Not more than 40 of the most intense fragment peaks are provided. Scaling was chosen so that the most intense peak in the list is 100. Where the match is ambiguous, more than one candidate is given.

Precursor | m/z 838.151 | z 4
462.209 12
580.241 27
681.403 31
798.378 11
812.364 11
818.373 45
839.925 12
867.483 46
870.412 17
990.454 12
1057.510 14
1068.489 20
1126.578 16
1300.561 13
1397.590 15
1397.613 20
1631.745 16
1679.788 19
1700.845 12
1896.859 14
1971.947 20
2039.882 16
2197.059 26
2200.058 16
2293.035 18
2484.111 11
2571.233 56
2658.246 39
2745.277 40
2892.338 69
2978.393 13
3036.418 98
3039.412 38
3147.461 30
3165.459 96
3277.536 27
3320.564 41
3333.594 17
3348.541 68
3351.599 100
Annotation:
  681.403 y6
  798.378 b15-17^2+
  812.364 y13-17^2+
  867.483 y7
  990.454 b10
  1068.489 b28^3+
  1126.578 y9
  1971.947 y16
  2197.059 y18
  2571.233 y21
  2658.246 y22
  2745.277 y23
  2892.338 y24
  3036.418 y26
  3147.461 y27-18
  3165.459 y27
Assignment: ALEGSFSSPNYPKPHPELAYC(+57.02)VWHIQVGK with a calcium ion in place of two protons (+37.947 Da) (unlocalised) - tentative
Observed mass: 3348.575 Da

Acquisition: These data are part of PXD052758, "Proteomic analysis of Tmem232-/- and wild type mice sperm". organism=Mus musculus. Conditions of this sample: material: sperm from caudal epididymis; time: 8 weeks old; multiplexed genotypes: Tmem232 knockout and wild type. Digested with trypsin. Instrument = timsTOF Pro. Fragment peaks have been charge-reduced to 1+ wherever their charge could be determined.